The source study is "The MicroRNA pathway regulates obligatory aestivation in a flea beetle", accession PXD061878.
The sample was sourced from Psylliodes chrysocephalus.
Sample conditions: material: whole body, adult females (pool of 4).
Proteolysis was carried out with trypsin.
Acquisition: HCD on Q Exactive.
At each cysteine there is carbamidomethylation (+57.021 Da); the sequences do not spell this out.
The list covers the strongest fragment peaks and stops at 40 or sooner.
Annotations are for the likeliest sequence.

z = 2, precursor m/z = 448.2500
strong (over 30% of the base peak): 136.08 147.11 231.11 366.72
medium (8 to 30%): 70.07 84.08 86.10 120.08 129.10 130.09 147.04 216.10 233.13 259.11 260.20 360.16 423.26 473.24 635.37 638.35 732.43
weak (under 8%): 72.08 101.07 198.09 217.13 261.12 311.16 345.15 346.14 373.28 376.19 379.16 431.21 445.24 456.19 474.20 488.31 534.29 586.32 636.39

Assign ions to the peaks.
y(1) +K (147.11) | y(2) +L (260.20) | y(3) +I (373.28) | y(4) +D (488.31) | y(5) +F (635.37) | y(6) +P (732.43) | y(6)²⁺ (366.72) | b(2) +YP (261.12) | y(1)-H2O (129.10) | y(1)-NH3 (130.09) | a(2) (233.13) | int. PFD (360.16) | int. FDI (376.19) | int. PFDI (473.24) | imm P (70.07) | imm K-NH3 (84.08) | imm L/I (86.10) | imm F (120.08) | imm Y (136.08)

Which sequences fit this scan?
YPFDILK
Assignment confidence: very strong, 99%
Also possible: none in contention